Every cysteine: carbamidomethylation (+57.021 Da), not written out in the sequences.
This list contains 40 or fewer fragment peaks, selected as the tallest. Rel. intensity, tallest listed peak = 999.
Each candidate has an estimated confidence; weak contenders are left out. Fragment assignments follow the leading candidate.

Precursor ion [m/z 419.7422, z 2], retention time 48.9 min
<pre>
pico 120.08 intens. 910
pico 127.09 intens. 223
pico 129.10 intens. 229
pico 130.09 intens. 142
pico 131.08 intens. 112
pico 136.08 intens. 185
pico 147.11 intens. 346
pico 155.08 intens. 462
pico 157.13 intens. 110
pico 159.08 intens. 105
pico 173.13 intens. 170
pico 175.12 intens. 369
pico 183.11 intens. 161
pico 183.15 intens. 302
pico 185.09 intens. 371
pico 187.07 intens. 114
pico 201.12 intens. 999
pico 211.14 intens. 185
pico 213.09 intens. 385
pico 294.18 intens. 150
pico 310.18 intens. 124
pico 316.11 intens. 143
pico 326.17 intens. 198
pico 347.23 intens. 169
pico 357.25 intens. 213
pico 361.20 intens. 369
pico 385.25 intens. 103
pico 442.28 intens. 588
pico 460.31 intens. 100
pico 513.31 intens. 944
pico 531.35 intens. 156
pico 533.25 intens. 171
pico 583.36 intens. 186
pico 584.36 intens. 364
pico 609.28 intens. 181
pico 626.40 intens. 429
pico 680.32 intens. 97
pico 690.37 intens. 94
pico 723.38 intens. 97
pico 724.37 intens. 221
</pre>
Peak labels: y(1) +R = 175.12, y(3) +PL = 385.25, y(4) +G = 442.28, y(5) +A = 513.31, y(6) +L = 626.40, b(2) +DP = 213.09, b(3) +L = 326.17, a(2) = 185.09
Proposed sequence: DPLAGPLR - very high, 99%
Precursor mass error: -1.2 ppm | Matched intensity: 31% | Backbone bonds with an ion: 5 of 7 | Source protein: Oxidative stress-inducible genes activator (oxyR, Q1LJ62) | Position in protein: 87-94 | Taxon: Cupriavidus metallidurans | Precursor neutral mass: 837.470 Da | Stretches of unproven order: D1-P2, P6-L7

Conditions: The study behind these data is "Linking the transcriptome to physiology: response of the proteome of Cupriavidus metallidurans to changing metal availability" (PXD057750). The sample originates from Cupriavidus metallidurans CH34. Experimental condition: medium: Tris-buffered mineral salt medium with sodium gluconate. Digestion of the proteins employed trypsin. MS instrument: Orbitrap Exploris 480 | fragmentation: HCD.